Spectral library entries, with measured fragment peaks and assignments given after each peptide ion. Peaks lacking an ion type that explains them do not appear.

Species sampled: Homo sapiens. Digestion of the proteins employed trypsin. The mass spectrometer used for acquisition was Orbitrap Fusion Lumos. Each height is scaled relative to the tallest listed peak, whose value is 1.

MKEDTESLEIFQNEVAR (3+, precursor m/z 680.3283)
173.13 <0.13> = internal SL-CO
175.12 <0.23> = y1
201.12 <0.10> = internal SL
215.14 <0.09> = internal LE-CO
243.13 <0.09> = internal LE
246.16 <0.28> = y2
276.13 <0.11> = internal FQ
345.22 <0.18> = y3
349.68 <0.08> = y6-H2O²⁺
474.27 <0.16> = y4
588.31 <0.62> = y5
698.36 <0.19> = y6-H2O
699.34 <0.27> = y6-NH3
716.37 <0.68> = y6
734.30 <0.10> = b6
803.33 <0.13> = b7-H2O
821.33 <0.16> = b7
846.41 <0.10> = y7-NH3
863.44 <1.00> = y7
934.42 <0.27> = b8
976.52 <0.29> = y8
1063.46 <0.42> = b9
1105.57 <0.16> = y9
1176.55 <0.15> = b10
Estimated probability: 0.99